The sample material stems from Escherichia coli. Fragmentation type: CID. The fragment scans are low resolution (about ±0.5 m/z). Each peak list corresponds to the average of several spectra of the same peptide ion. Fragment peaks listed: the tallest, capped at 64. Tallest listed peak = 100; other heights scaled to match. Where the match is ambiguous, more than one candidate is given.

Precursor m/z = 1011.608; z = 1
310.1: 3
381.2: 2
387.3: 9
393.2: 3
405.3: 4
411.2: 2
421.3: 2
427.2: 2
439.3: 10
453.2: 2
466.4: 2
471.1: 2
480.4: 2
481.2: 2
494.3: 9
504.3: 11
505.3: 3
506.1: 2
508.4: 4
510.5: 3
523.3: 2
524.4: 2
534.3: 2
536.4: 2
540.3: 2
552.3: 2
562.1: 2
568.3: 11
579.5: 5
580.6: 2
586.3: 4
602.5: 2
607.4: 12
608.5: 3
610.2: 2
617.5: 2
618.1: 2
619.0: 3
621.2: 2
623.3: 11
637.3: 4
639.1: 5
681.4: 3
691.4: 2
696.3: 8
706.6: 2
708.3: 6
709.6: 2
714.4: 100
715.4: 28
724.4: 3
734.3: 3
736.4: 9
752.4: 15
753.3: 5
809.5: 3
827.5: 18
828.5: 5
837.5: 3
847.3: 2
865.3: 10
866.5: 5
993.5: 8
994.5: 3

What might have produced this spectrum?
ALLPLVEEK, probability 0.99

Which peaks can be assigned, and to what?
504.3: y4 | 505.3: y4 iso1 | 607.4: b6 | 608.5: b6 iso1 | 714.4: y6 | 715.4: y6 iso1 | 736.4: b7 | 827.5: y7 | 828.5: y7 iso1

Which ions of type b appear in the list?
b6 and b7.

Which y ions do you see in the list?
y4, y6 and y7.